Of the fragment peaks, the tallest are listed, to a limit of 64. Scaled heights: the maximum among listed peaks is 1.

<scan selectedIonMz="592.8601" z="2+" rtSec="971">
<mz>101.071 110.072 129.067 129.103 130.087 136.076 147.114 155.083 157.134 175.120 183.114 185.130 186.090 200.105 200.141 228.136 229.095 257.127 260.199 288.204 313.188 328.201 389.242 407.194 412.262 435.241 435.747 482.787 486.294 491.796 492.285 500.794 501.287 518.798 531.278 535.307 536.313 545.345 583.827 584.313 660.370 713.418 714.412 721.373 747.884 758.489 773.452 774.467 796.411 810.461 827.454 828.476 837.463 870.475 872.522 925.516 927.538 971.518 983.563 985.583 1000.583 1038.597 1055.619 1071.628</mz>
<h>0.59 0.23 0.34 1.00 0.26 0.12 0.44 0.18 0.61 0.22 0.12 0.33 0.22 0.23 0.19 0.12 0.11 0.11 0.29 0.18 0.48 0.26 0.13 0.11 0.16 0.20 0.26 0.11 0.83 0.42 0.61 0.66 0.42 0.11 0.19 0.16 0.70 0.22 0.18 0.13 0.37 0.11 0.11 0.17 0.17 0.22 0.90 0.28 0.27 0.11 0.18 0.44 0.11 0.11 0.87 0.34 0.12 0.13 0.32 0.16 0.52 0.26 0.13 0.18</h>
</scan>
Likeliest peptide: LAQVLDRELK
Match confidence: 99%
Elemental formula: C52H93N15O16
Error: +11.1 ppm
Protein: 3-deoxy-8-phosphooctulonate synthase/3-deoxy-7-phosphoheptulonate synthase (DEACI_2591, A0A8S0WZM3)
Residues the ladder does not order: none
Matched peaks:
101.071,imm Q
129.103,y1-H2O+
130.087,y1-NH3+
147.114,y1+
157.134,a2+
185.130,b2+
200.141,internal QV-CO
228.136,internal QV
260.199,y2+
313.188,b3+
389.242,y3+
412.262,b4+
491.796,y8-H2O++
492.285,y8-NH3++
500.794,y8++
536.313,y9++
545.345,y4+
660.370,y5+
773.452,y6+
872.522,y7+
925.516,b8+
983.563,y8-NH3+
1000.583,y8+
1038.597,b9+
1071.628,y9+
Probable second peptide in the scan: AGAGVNNIPLEK, charge 2, m/z 591.83; its peaks: b2+ 129.067, b3+ 200.105, b4+ 257.127, y4+ 486.294, y6+ 713.418

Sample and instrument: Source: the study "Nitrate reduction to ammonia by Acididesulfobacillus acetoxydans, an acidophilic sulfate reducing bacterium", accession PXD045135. Sample origin: Acididesulfobacillus acetoxydans. Sample conditions: strain: DSM 29876; material: cells; medium: anoxic basal medium with glycerol and yeast extract; time: mid-exponential phase; treatment: sulfate as electron acceptor (20 mM sulfate). Cleavage enzyme: trypsin. MS2 spectra: HCD, acquired on Orbitrap Exploris 480.